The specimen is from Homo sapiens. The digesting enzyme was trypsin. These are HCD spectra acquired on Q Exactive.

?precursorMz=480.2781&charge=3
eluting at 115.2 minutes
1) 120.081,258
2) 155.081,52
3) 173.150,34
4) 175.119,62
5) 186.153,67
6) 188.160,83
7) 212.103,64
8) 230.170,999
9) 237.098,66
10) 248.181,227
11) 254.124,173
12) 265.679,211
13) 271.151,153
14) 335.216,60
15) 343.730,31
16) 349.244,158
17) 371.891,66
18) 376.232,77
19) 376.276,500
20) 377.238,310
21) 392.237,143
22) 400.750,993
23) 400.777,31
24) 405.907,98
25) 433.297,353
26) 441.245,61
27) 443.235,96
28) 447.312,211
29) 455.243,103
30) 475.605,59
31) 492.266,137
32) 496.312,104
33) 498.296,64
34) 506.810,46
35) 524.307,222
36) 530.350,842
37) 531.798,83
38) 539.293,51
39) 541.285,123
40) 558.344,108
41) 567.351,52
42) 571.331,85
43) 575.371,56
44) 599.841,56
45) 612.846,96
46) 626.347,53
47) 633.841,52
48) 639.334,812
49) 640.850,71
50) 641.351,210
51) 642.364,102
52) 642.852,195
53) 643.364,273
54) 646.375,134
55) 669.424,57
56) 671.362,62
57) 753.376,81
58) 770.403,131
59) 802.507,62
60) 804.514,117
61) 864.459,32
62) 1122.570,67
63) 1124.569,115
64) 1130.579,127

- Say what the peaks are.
  y1 376.276
y2 433.297
y3 530.350
y3^2 265.679
y4^2 343.730
y5^2 400.750
y7^2 531.798
b1 377.238
b2 524.307
b3 639.334
b4 753.376
b5^2 455.243
y4-NH3 669.424
y4-NH3^2 335.216
y5-NH3^2 392.237
a1 349.244
a2 496.312
internal PG 155.081
internal NR 271.151
F immonium 120.081
tag ion 230.170

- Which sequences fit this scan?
  - [TMT6plex]-FFDNRPGK[TMT6plex] | 0.99

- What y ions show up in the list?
  y1, y2, y3, y4, y5 and y7.

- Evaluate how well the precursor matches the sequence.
  With a calculated m/z of 480.2784, the error comes to -0.7 ppm.

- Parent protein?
  2'-5'-oligoadenylate synthase 2 (OAS2, P29728), residues 188 to 195.